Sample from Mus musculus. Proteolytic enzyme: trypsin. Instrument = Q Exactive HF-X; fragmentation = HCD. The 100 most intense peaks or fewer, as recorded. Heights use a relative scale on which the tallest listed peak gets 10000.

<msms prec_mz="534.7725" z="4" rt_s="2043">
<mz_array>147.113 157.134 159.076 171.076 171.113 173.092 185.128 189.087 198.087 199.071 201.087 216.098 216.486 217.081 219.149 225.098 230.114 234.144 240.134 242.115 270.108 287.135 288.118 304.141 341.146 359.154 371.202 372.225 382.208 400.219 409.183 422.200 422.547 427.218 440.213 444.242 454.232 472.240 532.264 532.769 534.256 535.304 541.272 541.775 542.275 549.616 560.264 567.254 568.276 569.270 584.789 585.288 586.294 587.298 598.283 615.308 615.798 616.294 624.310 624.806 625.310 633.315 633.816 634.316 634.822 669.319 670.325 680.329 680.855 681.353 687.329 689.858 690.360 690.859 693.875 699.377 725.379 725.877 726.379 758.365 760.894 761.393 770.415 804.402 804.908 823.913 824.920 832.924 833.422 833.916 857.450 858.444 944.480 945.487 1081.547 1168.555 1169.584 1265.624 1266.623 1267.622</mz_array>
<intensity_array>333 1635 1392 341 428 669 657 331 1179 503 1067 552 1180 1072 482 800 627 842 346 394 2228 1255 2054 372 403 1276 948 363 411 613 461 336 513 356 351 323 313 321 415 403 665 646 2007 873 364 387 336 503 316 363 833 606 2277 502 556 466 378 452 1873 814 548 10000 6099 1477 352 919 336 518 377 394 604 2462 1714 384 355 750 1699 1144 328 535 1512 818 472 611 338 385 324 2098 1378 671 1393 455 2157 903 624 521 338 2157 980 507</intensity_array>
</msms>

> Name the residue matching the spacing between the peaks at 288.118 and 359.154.
Delta = 71.036; match: alanine (A) (residue mass 71.037).

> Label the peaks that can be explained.
147.113 -> y1; 234.144 -> y2; 371.202 -> y3; 586.294 -> y5; 699.377 -> y6; 770.415 -> y7; 857.450 -> y8; 944.480 -> y9; 1081.547 -> y10; 541.272 -> y10^2+; 584.789 -> y11^2+; 1265.624 -> y12; 633.315 -> y12^2+; 422.547 -> y12^3+; 689.858 -> y13^2+; 725.379 -> y14^2+; 760.894 -> y15^2+; 804.402 -> y16^2+; 832.924 -> y17^2+; 159.076 -> b2; 288.118 -> b3; 359.154 -> b4; 472.240 -> b5; 616.294 -> b7; 687.329 -> b8; 758.365 -> b9; 569.270 -> y5-17; 532.264 -> y10-18^2+; 624.310 -> y12-18^2+; 680.855 -> y13-18^2+; 823.913 -> y17-18^2+; 270.108 -> b3-18; 341.146 -> b4-18; 454.232 -> b5-18; 598.283 -> b7-18; 669.319 -> b8-18; 444.242 -> a5; 157.134 -> int(AL-28); 171.113 -> int(LG); 173.092 -> int(EA-28); 185.128 -> int(AL); 189.087 -> int(SE-28); 198.087 -> int(SQ-18); 199.071 -> int(SE-18); 201.087 -> int(EA); 216.098 -> int(SQ); 217.081 -> int(SE); 225.098 -> int(SH); 230.114 -> int(SAA); 287.135 -> int(GSAA); 400.219 -> int(AISQ); 409.183 -> int(PSHS); 567.254 -> int(PSHSSA); 532.769 -> y10-18^2+ M+1; 541.775 -> y10^2+ M+1; 542.275 -> y10^2+ M+2; 585.288 -> y11^2+ M+1; 587.298 -> y5 M+1; 624.806 -> y12-18^2+ M+1; 625.310 -> y12-18^2+ M+2; 633.816 -> y12^2+ M+1; 634.316 -> y12^2+ M+2; 634.822 -> y12^2+ M+3; 670.325 -> b8-18 M+1; 681.353 -> y13-18^2+ M+1; 690.360 -> y13^2+ M+1; 690.859 -> y13^2+ M+2; 725.877 -> y14^2+ M+1; 726.379 -> y14^2+ M+2; 761.393 -> y15^2+ M+1; 804.908 -> y16^2+ M+1; 833.422 -> y17^2+ M+1; 945.487 -> y9 M+1; 1266.623 -> y12 M+1; 1267.622 -> y12 M+2

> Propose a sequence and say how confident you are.
ASEALGSAALPSHSSAISQHSK
Match confidence: high

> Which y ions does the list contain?
y1, y2, y3, y5, y6, y7, y8, y9, y10, y11, y12, y13, y14, y15, y16 and y17.

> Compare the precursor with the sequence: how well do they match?
The theoretical value, m/z 534.7725, yields a relative error of +0.1 ppm.

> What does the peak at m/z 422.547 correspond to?
Ion y12^3+ is the peak at m/z 422.547: the last 12 residues (PSHSSAISQHSK), charge 3+.